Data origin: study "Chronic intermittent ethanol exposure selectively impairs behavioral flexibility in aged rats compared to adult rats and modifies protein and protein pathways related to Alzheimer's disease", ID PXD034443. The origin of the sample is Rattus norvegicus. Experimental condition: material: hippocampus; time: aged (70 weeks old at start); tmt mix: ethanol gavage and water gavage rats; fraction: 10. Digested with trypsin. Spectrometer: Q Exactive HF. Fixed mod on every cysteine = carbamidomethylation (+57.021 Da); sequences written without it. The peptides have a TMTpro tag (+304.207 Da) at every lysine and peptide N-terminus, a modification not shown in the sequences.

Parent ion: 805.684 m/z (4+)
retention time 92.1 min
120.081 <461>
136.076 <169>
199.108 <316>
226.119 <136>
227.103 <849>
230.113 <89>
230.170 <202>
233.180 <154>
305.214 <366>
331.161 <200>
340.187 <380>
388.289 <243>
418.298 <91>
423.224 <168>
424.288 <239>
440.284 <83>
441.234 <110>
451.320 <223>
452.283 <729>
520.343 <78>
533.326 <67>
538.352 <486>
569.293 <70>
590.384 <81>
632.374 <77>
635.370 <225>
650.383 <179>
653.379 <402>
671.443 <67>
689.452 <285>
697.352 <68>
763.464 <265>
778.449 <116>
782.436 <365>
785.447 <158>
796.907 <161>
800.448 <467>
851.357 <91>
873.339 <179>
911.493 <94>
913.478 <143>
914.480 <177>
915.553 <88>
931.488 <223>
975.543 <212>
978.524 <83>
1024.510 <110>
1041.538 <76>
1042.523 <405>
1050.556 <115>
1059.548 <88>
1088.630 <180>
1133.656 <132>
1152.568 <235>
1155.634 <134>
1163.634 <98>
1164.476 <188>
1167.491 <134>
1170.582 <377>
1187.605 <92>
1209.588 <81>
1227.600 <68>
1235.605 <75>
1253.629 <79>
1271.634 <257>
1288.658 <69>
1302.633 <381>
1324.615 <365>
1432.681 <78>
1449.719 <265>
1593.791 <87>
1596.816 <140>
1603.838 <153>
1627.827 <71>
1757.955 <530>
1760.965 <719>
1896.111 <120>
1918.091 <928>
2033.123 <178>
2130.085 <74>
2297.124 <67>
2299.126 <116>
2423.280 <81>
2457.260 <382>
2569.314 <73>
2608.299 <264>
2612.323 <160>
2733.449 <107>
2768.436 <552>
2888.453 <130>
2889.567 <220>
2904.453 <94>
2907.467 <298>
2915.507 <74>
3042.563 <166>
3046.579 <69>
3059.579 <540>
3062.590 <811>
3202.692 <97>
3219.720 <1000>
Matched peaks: 120.081 Imm-F; 305.214 intact tag; 331.161 y3; 424.288 a1; 452.283 b1; 632.374 b3-H2O; 650.383 b3; 763.464 y4; 911.493 b5; 1041.538 b6-NH3; 1170.582 b7-NH3; 1187.605 b7; 1302.633 b8; 1918.091 y11; 2033.123 y12; 2130.085 b12; 2423.280 y15; 2457.260 b15; 2768.436 y18; 2889.567 b16; 3219.720 p
Interpretation: FPTFNFEDPKFEVLDKPQS and a sodium ion in place of a proton (+21.982 Da), position not fixed by the fragments
Match probability: 90%
From protein: ATP synthase peripheral stalk subunit F6, mitochondrial (Atp5pf, P21571) | Protein positions: 90-108 | Species: Rattus norvegicus